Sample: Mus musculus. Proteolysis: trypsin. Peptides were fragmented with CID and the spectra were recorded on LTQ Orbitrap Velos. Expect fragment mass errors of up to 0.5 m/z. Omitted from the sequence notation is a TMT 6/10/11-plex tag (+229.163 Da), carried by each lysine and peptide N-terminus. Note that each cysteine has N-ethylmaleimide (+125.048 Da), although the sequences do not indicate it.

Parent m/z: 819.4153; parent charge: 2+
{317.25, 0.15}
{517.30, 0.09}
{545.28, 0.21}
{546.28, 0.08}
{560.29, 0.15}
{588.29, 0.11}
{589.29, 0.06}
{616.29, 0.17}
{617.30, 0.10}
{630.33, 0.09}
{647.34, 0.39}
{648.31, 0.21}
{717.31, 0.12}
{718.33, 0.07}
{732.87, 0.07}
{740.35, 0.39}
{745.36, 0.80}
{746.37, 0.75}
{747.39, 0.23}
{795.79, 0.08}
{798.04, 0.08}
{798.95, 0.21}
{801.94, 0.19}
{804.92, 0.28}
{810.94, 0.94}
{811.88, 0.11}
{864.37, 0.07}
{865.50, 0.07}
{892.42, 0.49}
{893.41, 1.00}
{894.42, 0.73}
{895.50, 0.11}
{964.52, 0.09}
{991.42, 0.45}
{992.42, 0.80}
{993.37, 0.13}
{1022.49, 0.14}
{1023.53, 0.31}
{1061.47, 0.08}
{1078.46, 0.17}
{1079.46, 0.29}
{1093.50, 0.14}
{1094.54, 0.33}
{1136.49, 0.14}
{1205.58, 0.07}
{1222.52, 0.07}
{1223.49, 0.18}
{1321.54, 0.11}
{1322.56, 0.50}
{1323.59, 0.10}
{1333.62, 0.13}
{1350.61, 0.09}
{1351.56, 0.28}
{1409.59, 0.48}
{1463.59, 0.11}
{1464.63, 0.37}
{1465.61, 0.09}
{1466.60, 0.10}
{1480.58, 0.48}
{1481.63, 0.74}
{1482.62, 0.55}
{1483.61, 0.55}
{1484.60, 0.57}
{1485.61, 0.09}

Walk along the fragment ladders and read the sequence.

Precursor m/z 819.4153, charge 2+, neutral mass 1636.816 Da.

Reading from the C-terminal end, the y series starts at water plus a proton (19.018):
y ion 560.29: +541.27 = a gap (residues unknown)
y ion 647.34: +87.05 = S
y ion 746.37: +99.03 = V
y ion 893.41: +147.04 = F
y ion 1022.49: +129.08 = E
y ion 1093.50: +71.01 = A
y ion 1321.54: +228.04 = C(+125.05)
Interval from the last y ion to the full peptide (MH+): 316.28 = S with the terminal +229.16

Reading from the N-terminal end, the b series starts at a proton (1.007):
b1 317.25: +316.24 = S with the terminal +229.16
b2 545.28: +228.03 = C(+125.05)
b3 616.29: +71.01 = A
b4 745.36: +129.07 = E
b5 892.42: +147.06 = F
b6 991.42: +99.00 = V
b7 1078.46: +87.04 = S
b9 1222.52: +144.06 = a gap (could be G + S, in either order)
b10 1350.61: +128.09 = Q
b11 1463.59: +112.98 = L/I
Whole peptide (MH+, less water) minus the last b ion: 156.22 = R

Combined: SCAEFVS(144.06 Da)QLR. These steps give only the mass of each gap. I and L are not distinguished.

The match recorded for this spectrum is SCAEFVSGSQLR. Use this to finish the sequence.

Gap 144.06 -> GS (144.053)
The peptide's calculated mass is 1636.808 Da.

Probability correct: 99%
Peak identities:
317.25	b1
517.30	a2
545.28	b2
546.28	b2 isotope
560.29	y5
588.29	a3
616.29	b3
630.33	y6-NH3
647.34	y6
648.31	y6 isotope
717.31	a4
745.36	b4
746.37	y7
747.39	y7 isotope
864.37	a5
892.42	b5
893.41	y8
894.42	y8 isotope
991.42	b6
1022.49	y9
1061.47	b7-NH3
1078.46	b7
1093.50	y10
1205.58	b9-NH3
1222.52	b9
1321.54	y11
1333.62	b10-NH3
1350.61	b10
1463.59	b11